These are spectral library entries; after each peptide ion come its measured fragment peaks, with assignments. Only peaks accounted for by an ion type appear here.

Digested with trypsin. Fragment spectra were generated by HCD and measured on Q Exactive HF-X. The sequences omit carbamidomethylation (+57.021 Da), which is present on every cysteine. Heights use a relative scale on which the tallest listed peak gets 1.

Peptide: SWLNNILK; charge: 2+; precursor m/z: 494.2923
```
129.104	0.17 [y1-H2O]
130.088	0.15 [y1-NH3]
147.115	0.29 [y1]
159.094	0.11 [immonium W]
200.142	0.04 [LN-CO internal]
228.137	0.10 [LN internal]
229.098	0.11 [NN internal]
242.189	0.04 [y2-H2O]
246.127	1.00 [a2]
260.200	0.23 [y2]
274.122	0.57 [b2]
342.182	0.34 [LNN internal]
373.286	0.03 [y3]
442.263	0.11 [y7-NH3(2+)]
455.267	0.19 [LNNI internal]
487.330	0.06 [y4]
584.350	0.04 [y5-NH3]
601.374	0.28 [y5]
697.433	0.04 [y6-NH3]
714.460	0.92 [y6]
```
Est. probability: 99%